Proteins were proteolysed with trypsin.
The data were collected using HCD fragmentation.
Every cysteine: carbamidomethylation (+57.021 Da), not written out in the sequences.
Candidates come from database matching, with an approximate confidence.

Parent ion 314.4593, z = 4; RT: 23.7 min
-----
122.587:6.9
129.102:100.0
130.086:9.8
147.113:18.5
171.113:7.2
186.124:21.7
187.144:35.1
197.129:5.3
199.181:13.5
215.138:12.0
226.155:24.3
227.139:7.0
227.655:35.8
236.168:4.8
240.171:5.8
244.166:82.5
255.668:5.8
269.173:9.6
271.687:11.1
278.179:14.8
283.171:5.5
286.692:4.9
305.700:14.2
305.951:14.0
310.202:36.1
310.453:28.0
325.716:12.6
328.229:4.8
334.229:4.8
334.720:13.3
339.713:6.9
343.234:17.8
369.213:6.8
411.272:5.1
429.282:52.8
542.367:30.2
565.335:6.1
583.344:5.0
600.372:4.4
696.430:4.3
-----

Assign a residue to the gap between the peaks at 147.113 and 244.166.
The difference is 97.053, which corresponds to proline (P), residue mass 97.053.

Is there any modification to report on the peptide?
No, there is none to report.

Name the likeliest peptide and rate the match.
KKELTLLGKPK
Match confidence: 99%

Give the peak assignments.
122.587 = y2++; 129.102 = b2++; 130.086 = y1-NH3; 147.113 = y1; 171.113 = internal-LG; 186.124 = internal-GK; 187.144 = internal-LT-CO; 197.129 = internal-LT-H2O; 215.138 = internal-LT; 226.155 = y2-H2O; 227.139 = y2-NH3; 240.171 = b2-NH3; 244.166 = y2; 271.687 = y5++; 310.202 = p-NH3++++; 310.453 = p-NH3++++ iso1; 328.229 = y6++; 369.213 = b3-NH3; 411.272 = y4-H2O; 429.282 = y4; 542.367 = y5; 583.344 = b5-NH3; 600.372 = b5; 696.430 = b6-NH3

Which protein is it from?
Transcription factor A, mitochondrial (TFAM, Q00059), residues 146 to 156.

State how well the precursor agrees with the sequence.
The expected m/z is 314.4591, making the error +0.8 ppm.